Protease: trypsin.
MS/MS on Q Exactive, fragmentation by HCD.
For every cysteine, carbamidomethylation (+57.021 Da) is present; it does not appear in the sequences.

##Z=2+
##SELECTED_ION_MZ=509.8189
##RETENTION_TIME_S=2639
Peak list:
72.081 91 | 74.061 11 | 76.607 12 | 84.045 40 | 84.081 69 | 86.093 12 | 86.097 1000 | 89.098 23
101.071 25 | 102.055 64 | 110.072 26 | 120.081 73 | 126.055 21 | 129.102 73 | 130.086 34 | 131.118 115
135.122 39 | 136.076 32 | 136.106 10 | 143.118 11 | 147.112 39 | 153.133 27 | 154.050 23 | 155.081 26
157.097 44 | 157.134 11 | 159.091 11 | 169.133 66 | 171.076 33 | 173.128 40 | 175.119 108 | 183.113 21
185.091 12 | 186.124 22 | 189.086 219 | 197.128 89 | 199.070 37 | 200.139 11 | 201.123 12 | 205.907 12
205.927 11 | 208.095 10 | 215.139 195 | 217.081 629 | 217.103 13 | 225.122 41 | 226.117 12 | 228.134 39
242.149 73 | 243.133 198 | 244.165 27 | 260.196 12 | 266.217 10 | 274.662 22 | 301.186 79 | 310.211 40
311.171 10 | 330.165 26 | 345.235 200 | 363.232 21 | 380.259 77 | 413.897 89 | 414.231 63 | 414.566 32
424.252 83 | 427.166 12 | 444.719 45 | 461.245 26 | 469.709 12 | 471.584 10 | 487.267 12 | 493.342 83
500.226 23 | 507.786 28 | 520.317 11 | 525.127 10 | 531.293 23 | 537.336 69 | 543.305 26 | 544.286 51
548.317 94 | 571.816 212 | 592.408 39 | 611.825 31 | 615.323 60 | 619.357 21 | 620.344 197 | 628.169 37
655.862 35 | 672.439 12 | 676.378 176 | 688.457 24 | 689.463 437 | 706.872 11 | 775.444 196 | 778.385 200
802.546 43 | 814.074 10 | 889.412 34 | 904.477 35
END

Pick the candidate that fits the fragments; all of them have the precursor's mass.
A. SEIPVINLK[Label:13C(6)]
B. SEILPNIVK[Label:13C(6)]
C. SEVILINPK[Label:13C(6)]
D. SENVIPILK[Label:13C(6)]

Which one? A, SEIPVINLK[Label:13C(6)]. Matching b and y ions: 10 for A, 6 for B, 3 for C and 4 for D.

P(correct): 99%
Marked peaks: 72.081: immonium V, 84.045: immonium E-H2O, 86.097: immonium L/I, 102.055: immonium E, 135.122: y1-H2O, 136.106: y1-NH3, 153.133: y1, 169.133: internal PV-CO, 189.086: a2, 197.128: internal PV, 199.070: b2-H2O, 200.139: internal IN-CO, 215.139: internal EI-CO, 217.081: b2, 225.122: internal EI-H2O, 228.134: internal IN, 243.133: internal EI, 266.217: y2, 310.211: internal IPV, 330.165: b3, 345.235: y6++, 363.232: y3-NH3, 380.259: y3, 424.252: internal PVIN, 493.342: y4, 537.336: internal PVINL, 592.408: y5, 672.439: y6-NH3, 689.463: y6, 802.546: y7